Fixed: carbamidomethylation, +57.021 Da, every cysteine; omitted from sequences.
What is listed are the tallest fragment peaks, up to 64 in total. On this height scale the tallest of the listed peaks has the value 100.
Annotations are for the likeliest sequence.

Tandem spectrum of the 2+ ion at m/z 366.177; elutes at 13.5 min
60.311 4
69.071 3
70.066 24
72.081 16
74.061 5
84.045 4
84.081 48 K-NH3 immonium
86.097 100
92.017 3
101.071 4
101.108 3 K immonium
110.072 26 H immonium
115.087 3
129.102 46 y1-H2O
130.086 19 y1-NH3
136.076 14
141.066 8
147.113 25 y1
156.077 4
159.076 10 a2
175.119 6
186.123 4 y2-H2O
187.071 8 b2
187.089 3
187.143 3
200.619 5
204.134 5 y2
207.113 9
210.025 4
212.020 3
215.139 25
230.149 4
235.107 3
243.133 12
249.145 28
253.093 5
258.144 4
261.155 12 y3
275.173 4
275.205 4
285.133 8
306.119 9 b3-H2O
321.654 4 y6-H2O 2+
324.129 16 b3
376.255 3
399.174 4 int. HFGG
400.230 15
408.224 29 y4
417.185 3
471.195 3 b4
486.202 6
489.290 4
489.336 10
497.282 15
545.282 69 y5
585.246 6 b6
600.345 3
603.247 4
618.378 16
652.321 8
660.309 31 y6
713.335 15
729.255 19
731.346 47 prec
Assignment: ADHFGGK (40%); alternatively ADFHGGK (35%)
Measured neutral mass: 730.339 Da

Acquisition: Proteins were cut into peptides with trypsin. Recorded on Q Exactive Plus.